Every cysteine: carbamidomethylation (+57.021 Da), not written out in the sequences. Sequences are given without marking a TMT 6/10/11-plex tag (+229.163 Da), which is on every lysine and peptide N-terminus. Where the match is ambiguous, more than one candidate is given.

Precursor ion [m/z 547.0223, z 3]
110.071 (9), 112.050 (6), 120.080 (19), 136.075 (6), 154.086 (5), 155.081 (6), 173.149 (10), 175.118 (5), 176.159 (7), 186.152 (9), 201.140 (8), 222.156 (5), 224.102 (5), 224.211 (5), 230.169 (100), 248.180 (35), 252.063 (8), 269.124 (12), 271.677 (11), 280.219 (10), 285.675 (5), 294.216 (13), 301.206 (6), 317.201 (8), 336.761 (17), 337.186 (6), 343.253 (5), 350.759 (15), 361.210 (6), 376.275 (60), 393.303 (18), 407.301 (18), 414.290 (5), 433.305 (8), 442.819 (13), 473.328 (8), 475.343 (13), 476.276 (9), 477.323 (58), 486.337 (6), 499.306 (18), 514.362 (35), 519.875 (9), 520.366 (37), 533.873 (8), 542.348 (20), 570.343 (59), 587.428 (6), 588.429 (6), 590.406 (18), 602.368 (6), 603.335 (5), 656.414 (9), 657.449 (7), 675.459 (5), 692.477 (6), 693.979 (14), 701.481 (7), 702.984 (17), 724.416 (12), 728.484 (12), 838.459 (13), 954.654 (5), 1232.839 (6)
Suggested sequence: KLLAS(ph)LVK
Confidence: 99%
Mass error: -0.2 ppm; Matched intensity: 34%; From protein: Transcription intermediary factor 1-beta (TRIM28, Q13263); Residues the ladder does not order: none
What each peak is:
cleaved tag	230.169
b1^2	294.216
b2^2	350.759
y1	376.275
b3^2	407.301
b4^2	442.819
y2	475.343
p-H3PO4^3	514.362
b6-H3PO4^2	533.873
b1	587.428
y3	588.429
y4-H3PO4	657.449
y5-H3PO4	728.484
y7-H3PO4	954.654

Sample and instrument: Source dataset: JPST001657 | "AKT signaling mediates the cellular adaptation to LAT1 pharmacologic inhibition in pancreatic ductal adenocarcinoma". Species of origin: Homo sapiens. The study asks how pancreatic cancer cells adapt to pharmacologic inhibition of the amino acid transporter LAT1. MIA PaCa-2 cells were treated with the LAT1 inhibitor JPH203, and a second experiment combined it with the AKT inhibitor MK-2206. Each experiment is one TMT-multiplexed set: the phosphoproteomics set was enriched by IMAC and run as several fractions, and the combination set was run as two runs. Digest: trypsin. Acquired on Q Exactive.